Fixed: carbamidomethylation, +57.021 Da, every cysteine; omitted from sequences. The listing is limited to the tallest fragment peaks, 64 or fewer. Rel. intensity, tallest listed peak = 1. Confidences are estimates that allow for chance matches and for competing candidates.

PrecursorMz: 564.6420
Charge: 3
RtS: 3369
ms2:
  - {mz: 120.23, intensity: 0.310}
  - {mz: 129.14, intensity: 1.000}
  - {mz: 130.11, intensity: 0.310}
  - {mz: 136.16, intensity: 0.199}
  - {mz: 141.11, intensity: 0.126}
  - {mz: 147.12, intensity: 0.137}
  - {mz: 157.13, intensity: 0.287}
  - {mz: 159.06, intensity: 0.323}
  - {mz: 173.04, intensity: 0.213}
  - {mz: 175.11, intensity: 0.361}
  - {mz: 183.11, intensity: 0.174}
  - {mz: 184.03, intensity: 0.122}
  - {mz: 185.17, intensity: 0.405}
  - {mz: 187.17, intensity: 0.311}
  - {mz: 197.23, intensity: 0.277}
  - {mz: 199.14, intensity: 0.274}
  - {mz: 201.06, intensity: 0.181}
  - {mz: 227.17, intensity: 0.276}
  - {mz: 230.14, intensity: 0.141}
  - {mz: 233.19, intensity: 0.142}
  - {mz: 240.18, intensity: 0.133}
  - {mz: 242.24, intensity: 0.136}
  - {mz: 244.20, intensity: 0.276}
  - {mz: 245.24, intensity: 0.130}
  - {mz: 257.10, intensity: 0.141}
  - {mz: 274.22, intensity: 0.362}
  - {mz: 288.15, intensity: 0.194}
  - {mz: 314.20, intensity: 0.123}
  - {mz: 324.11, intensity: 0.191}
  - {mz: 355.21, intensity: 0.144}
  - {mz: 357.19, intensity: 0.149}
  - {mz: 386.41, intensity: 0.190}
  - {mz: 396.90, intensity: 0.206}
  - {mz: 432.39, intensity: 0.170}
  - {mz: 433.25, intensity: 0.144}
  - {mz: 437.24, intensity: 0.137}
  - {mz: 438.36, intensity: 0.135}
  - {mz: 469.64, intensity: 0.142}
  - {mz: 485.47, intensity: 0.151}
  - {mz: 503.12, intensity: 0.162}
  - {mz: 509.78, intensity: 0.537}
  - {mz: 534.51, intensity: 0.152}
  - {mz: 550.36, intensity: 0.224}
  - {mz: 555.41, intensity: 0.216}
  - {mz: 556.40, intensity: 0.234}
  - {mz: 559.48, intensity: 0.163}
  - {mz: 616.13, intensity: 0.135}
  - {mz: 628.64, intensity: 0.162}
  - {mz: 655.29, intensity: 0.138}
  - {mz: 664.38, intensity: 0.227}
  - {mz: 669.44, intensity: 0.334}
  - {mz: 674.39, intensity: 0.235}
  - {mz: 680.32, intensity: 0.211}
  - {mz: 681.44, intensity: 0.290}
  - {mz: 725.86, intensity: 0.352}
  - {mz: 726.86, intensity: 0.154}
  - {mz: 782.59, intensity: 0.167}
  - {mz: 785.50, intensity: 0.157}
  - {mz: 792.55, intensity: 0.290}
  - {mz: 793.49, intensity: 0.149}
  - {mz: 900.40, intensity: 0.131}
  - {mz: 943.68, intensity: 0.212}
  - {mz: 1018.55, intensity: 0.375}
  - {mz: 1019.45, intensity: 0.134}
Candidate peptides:
  KILGFDPEKNFEVR | confident
PTMs: none
Formula: C78H122N20O22
Monoisotopic mass: 1690.9043 Da
Error: -0.1 ppm
Share of listed intensity explained: 36%
Backbone bonds with an ion: 11 of 13
Precursor neutral mass: 1690.904 Da
Residues the ladder does not order: G4-F5, F11-E12
Fragment matches: 120.23 -> Imm-F | 157.13 -> y1-H2O+ | 175.11 -> y1+ | 242.24 -> b2+ | 274.22 -> y2+ | 355.21 -> b3+ | 386.41 -> b7++ | 396.90 -> y6++ | 509.78 -> y8++ | 550.36 -> y4+ | 559.48 -> b5+ | 664.38 -> y5+ | 669.44 -> y11++ | 674.39 -> b6+ | 725.86 -> y12++ | 782.59 -> y13++ | 792.55 -> y6+ | 793.49 -> y6+ iso1 | 1018.55 -> y8+ | 1019.45 -> y8+ iso1

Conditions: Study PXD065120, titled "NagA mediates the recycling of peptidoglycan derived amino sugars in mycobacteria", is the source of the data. The sample was taken from Mycolicibacterium smegmatis. Sample details: material: whole cells; medium: Middlebrook 7H9; time: mid-exponential phase (OD600 0.8); genotype: nagA deletion mutant. Proteolytic enzyme: trypsin. Source instrument: Orbitrap Fusion. MS2 resolution: low (0.5 m/z tolerance).